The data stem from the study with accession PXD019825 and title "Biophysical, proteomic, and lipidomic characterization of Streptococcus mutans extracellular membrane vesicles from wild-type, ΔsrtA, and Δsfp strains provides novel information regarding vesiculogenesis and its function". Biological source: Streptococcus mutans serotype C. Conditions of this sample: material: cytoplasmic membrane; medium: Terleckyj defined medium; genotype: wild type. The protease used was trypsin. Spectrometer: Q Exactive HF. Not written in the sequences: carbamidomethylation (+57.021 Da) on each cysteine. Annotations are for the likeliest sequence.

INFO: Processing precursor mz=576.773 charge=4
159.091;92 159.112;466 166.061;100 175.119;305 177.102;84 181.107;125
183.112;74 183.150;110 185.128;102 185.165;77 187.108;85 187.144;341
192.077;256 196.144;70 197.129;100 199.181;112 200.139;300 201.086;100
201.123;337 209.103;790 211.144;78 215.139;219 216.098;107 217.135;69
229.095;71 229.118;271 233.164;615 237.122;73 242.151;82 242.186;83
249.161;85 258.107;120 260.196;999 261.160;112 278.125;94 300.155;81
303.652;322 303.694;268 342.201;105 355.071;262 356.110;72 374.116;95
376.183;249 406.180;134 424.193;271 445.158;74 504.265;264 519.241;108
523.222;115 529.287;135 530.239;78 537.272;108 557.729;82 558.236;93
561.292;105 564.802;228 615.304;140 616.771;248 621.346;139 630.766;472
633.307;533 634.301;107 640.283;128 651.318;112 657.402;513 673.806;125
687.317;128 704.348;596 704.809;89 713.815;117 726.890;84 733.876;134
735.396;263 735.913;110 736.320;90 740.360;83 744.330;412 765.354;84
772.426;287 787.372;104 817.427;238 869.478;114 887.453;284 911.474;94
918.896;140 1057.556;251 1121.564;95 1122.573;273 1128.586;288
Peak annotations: a_2 (181.107), b_2 (209.103), y_2-H2O (242.186), y_2 (260.196), b_3-H2O (278.125), int(EED-H2O) (356.110), int(EED) (374.116), b_4-H2O (406.180), b_4 (424.193), int(AEED) (445.158), y_4 (504.265), b_9^2+ (523.222), b_5 (537.272), b_10-H2O^2+ (557.729), b_10-H2O^2+ 13C (558.236), y_5-H2O (615.304), b_11^2+ (630.766), y_5 (633.307), b_6 (651.318), y_6 (704.348), y_12-H2O^2+ (704.809), y_12^2+ (713.815), b_13^2+ (744.330), b_7 (765.354), y_7 (817.427)
Candidates, best first:
1) AHSQINNIESQLNLAEEDIK with a calcium ion in place of two protons (+37.947 Da) (unlocalised), good, 90%
From protein: Septation ring formation regulator EzrA (ezrA, Q8DTQ3)
Position in protein: 106-125
Species: Streptococcus mutans
Observed mass: 2303.063 Da